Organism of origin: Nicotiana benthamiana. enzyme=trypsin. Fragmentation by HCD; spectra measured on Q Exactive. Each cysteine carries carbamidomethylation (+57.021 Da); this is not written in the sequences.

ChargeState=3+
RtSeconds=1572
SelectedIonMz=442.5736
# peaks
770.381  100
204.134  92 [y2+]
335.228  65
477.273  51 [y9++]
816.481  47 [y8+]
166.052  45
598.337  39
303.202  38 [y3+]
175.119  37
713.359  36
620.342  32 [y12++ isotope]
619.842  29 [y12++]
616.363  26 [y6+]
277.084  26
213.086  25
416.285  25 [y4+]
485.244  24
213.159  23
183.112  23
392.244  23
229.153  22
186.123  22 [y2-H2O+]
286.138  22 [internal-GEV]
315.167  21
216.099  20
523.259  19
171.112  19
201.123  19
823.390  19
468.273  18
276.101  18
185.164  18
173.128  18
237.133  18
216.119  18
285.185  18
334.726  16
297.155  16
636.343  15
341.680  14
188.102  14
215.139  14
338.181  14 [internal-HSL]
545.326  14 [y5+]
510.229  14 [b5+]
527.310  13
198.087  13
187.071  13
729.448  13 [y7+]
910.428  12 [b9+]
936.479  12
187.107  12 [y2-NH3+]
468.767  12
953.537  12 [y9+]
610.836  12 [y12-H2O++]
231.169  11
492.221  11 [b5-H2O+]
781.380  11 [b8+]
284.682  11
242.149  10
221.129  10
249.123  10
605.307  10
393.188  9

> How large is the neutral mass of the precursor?
1324.699 Da, where the mass equals 3 times (m/z − 1.00728).

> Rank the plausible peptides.
SGEVHSLAELVGK
Match confidence: confident
Not ruled out: none

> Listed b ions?
b5, b8 and b9.

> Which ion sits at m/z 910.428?
The peak at m/z 910.428 is b9+: the first 9 residues (SGEVHSLAE), charge 1+.

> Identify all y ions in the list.
y2, y3, y4, y5, y6, y7, y8, y9 and y12.